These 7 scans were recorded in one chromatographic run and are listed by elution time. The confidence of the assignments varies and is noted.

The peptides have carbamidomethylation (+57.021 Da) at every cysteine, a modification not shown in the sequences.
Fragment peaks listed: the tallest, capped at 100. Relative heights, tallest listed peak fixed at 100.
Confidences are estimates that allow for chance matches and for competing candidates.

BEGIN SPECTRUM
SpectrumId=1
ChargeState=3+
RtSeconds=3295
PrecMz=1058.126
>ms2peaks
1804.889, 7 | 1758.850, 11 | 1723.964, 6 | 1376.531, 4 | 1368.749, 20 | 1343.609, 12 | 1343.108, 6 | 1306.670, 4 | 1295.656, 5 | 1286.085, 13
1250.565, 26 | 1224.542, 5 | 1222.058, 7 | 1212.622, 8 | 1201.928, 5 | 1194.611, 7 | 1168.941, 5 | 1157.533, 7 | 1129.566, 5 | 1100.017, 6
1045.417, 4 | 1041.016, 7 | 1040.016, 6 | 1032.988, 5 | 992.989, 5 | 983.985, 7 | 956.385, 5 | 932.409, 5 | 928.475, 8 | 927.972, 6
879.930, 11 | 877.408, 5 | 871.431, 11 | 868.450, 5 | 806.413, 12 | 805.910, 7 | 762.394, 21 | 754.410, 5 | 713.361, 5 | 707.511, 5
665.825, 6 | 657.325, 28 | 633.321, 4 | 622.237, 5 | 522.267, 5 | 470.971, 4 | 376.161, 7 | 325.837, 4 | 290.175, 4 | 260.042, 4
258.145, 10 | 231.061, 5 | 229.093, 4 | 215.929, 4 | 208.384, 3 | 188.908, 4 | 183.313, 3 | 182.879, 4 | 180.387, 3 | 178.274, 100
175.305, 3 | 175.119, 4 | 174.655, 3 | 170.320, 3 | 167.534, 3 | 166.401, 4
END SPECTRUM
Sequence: DDEQNAGEDDNDIMSPLPADEEAELQRR - 90%
Molecular formula: C126H198N38O56S | Intensity explained: 33% | Bonds covered: 13 of 27 | Organism: Saccharomyces cerevisiae
Peaks accounted for: y1 +R (175.119); y11++ (657.325); y13++ +PL (762.394); y14++ +S (805.910); y15++ +M (871.431); y16++ +I (927.972); y19++ +DND (1100.017); y20++ +D (1157.533); y21++ +E (1222.058); y22++ +G (1250.565); y23++ +A (1286.085); y24++ +N (1343.108); b2 +DD (231.061); y14++ isotope (806.413); y16++ isotope (928.475); y24++ isotope (1343.609)

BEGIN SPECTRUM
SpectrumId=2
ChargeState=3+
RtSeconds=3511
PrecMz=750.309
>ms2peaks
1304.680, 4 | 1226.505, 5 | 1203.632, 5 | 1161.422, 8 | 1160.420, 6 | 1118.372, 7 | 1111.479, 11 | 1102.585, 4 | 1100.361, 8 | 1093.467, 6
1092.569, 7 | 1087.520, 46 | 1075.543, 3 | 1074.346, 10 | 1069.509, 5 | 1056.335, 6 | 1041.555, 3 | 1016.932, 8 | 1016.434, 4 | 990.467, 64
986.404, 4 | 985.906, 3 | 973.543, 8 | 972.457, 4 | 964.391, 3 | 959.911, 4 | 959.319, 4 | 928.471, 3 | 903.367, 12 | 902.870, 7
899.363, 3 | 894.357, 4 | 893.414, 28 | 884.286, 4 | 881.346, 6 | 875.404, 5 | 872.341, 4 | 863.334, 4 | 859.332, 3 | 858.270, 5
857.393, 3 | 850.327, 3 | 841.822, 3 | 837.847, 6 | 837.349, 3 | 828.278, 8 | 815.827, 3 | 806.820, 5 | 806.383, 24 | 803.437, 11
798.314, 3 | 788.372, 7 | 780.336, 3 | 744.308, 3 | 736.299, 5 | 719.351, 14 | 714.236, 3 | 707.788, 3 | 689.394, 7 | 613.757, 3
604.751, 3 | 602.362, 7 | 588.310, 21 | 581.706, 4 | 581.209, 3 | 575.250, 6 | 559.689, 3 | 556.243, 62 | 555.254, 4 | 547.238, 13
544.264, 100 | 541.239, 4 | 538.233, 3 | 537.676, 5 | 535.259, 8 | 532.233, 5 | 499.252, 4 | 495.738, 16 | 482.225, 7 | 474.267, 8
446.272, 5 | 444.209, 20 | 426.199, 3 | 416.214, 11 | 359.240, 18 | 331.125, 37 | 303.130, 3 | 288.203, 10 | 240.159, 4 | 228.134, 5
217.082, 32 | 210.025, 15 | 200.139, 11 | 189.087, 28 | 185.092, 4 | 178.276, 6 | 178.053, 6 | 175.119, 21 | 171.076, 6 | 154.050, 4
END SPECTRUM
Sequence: SENLMDTTMDPPSSMNDALR with an aluminium ion in place of three protons (+23.958 Da) (unlocalised) - 90%
Organism: Saccharomyces cerevisiae
Peaks accounted for: y1 +R (175.119); y2 +L (288.203); y3 +A (359.240); y4 +D (474.267); y5 +N (588.310); y6 +M (719.351); y7 +S (806.383); y8 +S (893.414); y9 +P (990.467); y9++ (495.738); y10 +P (1087.520); y10++ (544.264); y11 +D(+23.96) (1226.505); y11++ (613.757); y16++ (903.367); b2 +SE (217.082); b3 +N (331.125); b4 +L (444.209); b5 +M (575.250); y7-H2O (788.372); y8-H2O (875.404); y9-H2O (972.457); y10-H2O (1069.509); y10-H2O++ (535.259); y11-H2O++ (604.751); y16-H2O++ (894.357); b4-H2O (426.199); a2 (189.087); a3 (303.130); a4 (416.214); precursor-H2O+++ (744.308); internal PS (185.092); internal NL-CO (200.139); internal NL (228.134)

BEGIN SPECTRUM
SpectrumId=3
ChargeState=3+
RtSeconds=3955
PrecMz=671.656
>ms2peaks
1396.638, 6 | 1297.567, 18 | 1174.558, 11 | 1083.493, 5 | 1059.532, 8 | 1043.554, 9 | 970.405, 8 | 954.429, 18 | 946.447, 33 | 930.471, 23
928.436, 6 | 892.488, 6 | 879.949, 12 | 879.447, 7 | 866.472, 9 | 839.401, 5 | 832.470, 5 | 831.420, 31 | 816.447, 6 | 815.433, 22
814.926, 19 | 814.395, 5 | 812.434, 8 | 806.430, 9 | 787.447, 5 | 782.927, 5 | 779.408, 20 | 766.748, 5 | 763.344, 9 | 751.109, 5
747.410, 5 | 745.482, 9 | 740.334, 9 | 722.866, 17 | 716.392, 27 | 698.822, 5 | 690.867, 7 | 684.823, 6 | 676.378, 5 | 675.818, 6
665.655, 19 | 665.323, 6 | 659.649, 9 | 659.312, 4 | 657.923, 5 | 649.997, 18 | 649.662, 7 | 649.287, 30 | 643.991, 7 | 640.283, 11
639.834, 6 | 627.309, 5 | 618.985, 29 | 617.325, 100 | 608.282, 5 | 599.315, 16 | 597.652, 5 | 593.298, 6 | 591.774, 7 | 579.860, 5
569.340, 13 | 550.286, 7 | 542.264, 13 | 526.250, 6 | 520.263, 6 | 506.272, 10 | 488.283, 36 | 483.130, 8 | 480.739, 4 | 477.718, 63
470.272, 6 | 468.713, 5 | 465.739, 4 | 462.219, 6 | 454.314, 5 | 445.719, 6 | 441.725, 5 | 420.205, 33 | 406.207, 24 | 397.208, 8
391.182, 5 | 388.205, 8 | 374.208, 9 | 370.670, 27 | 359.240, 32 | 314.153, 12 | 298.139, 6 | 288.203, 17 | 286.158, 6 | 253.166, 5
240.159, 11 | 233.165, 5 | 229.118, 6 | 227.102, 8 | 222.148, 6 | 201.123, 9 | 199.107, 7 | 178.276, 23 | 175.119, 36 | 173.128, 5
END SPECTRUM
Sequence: LRLADM(+15.99)VDIDDVEEALR and an aluminium ion in place of three protons (+23.958 Da), position not fixed by the fragments - 90%
Organism: Saccharomyces cerevisiae
Peaks accounted for: y1 +R (175.119); y2 +L (288.203); y3 +A (359.240); y4 +E (488.283); y5 +E (617.325); y6 +V (716.392); y7 +D (831.420); y8 +D (946.447); y9 +I (1059.532); y10 +D (1174.558); b4 (454.314); b5 +D(+23.96) (593.298); b6 +M(+15.99) (740.334); b6++ (370.670); b7 +V (839.401); b7++ (420.205); b8 +D (954.429); b8++ (477.718); b10++ +ID (591.774); b11 +D (1297.567); b11++ (649.287); b12 +V (1396.638); b12++ (698.822); b13++ +E (763.344); y4-H2O (470.272); y5-H2O (599.315); y7-NH3 (814.395); y8-H2O (928.436); b2-NH3 (253.166); b8-H2O++ (468.713); b11-H2O++ (640.283); precursor-H2O+++ (665.655); internal DI-CO (201.123); internal DI (229.118)

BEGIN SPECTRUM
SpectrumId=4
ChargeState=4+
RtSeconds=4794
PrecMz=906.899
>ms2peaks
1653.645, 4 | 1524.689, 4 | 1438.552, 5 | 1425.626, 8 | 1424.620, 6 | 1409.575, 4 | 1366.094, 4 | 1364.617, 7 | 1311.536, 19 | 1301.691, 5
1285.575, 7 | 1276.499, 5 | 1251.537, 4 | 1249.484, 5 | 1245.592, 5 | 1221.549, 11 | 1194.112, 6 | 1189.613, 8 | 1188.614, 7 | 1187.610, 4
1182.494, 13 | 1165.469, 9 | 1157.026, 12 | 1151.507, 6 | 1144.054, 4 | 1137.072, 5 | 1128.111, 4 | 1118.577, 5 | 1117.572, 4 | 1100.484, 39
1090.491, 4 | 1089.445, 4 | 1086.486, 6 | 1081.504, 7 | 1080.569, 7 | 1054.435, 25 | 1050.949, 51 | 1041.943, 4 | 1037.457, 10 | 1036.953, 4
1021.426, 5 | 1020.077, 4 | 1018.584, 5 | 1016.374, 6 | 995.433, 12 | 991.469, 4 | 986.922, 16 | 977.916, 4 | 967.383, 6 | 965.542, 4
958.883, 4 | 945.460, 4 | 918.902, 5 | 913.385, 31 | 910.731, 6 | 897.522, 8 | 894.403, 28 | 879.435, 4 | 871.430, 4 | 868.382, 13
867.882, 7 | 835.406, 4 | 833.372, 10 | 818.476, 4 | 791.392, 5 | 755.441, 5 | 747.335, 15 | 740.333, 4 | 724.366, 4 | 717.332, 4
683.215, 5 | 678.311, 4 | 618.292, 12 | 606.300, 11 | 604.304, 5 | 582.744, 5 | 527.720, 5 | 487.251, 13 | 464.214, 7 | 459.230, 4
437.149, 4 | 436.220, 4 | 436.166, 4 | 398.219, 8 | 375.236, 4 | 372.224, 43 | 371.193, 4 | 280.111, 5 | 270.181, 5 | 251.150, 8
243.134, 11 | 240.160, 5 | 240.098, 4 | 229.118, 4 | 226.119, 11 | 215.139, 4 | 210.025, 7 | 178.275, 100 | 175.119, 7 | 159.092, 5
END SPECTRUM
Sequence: KYQEEIWSDHYWCFQVLEQCFEMDPQK at M+1 - 99%
Molecular formula: C164H227N39O49S3 | Intensity explained: 50% | Bonds covered: 16 of 26 | Organism: Saccharomyces cerevisiae
Peaks accounted for: y3 +PQK (372.224); y4 +D (487.251); y5 +M (618.292); y6 +E (747.335); y7 +F (894.403); y8 +C (1054.435); y8++ (527.720); y9 +Q (1182.494); y10 +E (1311.536); y11 +L (1424.620); b5 (678.311); b6 +I (791.392); b11++ (740.333); b12++ +W (833.372); b13++ +C (913.385); b14++ +F (986.922); b15++ +Q (1050.949); b16++ +V (1100.484); b17++ +L (1157.026); b18++ +E (1221.549); b19++ +Q (1285.575); b20+++ +C (910.731); y9-NH3 (1165.469); y9-H2O++ (582.744); b14-H2O++ (977.916); b15-H2O++ (1041.943); internal EI-CO (215.139); internal PQ (226.119); internal EI (243.134); internal LEQ (371.193); internal CFQ (436.166); internal CFE (437.149); imm(W) (159.092); y11 isotope (1425.626)

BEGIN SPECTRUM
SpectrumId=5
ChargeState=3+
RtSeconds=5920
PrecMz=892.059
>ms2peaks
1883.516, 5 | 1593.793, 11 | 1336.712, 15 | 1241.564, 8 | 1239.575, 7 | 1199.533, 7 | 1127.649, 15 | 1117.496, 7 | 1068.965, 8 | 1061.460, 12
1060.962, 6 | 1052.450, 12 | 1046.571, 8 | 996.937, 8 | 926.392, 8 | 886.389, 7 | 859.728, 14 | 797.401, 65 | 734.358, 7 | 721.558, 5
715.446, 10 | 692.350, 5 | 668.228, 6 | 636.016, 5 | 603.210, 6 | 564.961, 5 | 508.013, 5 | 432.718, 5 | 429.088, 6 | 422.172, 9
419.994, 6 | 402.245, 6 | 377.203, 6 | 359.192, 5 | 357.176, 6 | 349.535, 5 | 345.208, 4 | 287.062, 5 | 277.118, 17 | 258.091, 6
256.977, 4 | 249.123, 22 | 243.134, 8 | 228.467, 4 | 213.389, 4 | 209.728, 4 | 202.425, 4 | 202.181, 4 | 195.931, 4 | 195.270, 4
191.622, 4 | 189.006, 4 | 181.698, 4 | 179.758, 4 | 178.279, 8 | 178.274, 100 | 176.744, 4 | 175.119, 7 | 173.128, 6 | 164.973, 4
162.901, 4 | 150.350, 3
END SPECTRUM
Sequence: EFYLEGGAM(+15.99)VLADGGVVCIDEFDK with an aluminium ion in place of three protons (+23.958 Da); the site is not settled - 40%
Peaks accounted for: y7 (926.392); y19++ (996.937); y20++ +E (1061.460); y22++ +YL (1199.533); b2 +EF (277.118); y20-H2O++ (1052.450); b3-H2O (422.172); a2 (249.123); precursor-NH3+++ (886.389)

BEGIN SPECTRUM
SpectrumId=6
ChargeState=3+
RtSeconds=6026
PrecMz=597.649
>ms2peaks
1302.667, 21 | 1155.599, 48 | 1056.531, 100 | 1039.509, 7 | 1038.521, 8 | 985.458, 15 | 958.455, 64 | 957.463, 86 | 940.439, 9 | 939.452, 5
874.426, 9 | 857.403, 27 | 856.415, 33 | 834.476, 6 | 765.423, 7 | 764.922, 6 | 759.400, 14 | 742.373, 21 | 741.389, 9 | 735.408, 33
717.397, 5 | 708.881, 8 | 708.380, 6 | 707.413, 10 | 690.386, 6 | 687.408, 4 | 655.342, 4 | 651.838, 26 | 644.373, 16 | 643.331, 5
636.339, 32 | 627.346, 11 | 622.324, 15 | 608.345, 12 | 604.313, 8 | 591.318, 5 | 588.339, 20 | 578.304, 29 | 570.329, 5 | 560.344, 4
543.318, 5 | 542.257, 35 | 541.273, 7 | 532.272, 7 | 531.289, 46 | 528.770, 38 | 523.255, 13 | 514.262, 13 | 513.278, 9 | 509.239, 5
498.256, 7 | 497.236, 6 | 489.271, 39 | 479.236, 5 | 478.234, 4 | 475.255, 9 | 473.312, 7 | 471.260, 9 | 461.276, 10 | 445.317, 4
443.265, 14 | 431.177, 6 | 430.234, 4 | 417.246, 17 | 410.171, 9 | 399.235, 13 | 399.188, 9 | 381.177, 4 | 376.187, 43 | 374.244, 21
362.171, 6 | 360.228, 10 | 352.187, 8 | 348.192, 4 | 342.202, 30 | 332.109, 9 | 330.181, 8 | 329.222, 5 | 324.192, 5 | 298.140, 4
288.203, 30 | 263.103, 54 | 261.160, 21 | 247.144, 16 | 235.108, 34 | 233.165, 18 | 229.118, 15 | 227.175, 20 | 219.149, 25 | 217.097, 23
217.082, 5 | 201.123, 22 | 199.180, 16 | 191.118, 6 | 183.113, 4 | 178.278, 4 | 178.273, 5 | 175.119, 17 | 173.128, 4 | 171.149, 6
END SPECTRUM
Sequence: FDLLFVVT(-18.01)DDINEIR - 80%; or FDLLFVVTD(-18.01)DINEIR - 10%
Organism: Saccharomyces cerevisiae
Peaks accounted for (best match): y1 +R (175.119); y2 +I (288.203); y3 +E (417.246); y4 +N (531.289); y5 +I (644.373); y6 +D (759.400); y7 +D (874.426); y8 +T(-18.01) (957.463); y8++ (479.236); y9 +V (1056.531); y9++ (528.770); y10 +V (1155.599); y10++ (578.304); y11 +F (1302.667); y11++ (651.838); y12++ +L (708.380); y13++ +L (764.922); b2 +FD (263.103); b3 +L (376.187); b4 +L (489.271); b5 +F (636.339); b6 +V (735.408); b7 +V (834.476); y3-H2O (399.235); y4-H2O (513.278); y4-NH3 (514.262); y5-NH3 (627.346); y6-H2O (741.389); y6-NH3 (742.373); y7-H2O (856.415); y7-NH3 (857.403); y8-H2O (939.452); y8-NH3 (940.439); y9-H2O (1038.521); y9-NH3 (1039.509); y11-NH3++ (643.331); b4-H2O (471.260); b6-H2O (717.397); a2 (235.108); a3 (348.192); a4 (461.276); a5 (608.345); a6 (707.413); internal VT(-18.01) (183.113); internal LL-CO (199.180); internal DL-CO (201.123); internal FV-CO (219.149); internal LL (227.175); internal DL (229.118); internal LF-CO (233.165); internal FV (247.144); internal LF (261.160); internal VT(-18.01)D (298.140); internal DLL (342.202); internal LFV (360.228); internal LLF (374.244); internal LLFV (473.312); y12++ isotope (708.881); y13++ isotope (765.423)

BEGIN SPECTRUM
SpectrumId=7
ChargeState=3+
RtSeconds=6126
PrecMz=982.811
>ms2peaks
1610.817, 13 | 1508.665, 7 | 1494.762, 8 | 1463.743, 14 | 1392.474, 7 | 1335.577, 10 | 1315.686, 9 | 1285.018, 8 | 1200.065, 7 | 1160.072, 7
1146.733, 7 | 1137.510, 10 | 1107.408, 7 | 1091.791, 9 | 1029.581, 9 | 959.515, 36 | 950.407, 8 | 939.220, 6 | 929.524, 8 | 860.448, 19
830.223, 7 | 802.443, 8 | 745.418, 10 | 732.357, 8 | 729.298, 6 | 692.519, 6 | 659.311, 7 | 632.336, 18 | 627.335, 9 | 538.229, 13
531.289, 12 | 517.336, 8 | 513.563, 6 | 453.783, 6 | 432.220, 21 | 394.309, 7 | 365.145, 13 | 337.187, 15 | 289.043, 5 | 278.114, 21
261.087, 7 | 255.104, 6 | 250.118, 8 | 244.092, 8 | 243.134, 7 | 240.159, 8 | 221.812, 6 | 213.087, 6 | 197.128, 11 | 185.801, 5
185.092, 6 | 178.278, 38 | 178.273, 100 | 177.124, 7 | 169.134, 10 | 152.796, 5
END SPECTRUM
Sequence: NYSPYYNTIDDLK(+42.01)DQIVDLTVGNNK at M+2 - 70%; or NYSPYYN(+0.98)TIDDLK(+42.01)DQIVDLTVGNNK at M+1 - 20%
Organism: Homo sapiens
Peaks accounted for (best match): y4 (432.220); y5 +V (531.289); y6 +T (632.336); y7 +L (745.418); y8 +D (860.448); y9 +V (959.515); y12 +DQI (1315.686); b2 +NY (278.114); b3 +S (365.145); b2-NH3 (261.087); a2 (250.118); internal PYYN (538.229)

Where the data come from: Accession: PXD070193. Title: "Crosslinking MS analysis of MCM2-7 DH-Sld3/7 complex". Sample origin: Saccharomyces cerevisiae. Conditions of this sample: run type: fraction series; material: purified MCM2-7 double hexamer-Sld3/Sld7 protein complex; treatment: BS3 crosslinking; dose: 5 mM BS3; extract: tryptic peptides, size exclusion enriched crosslinked peptides; fraction: SEC fraction 8. Cleaved with trypsin. Spectra were acquired on Orbitrap Fusion Lumos.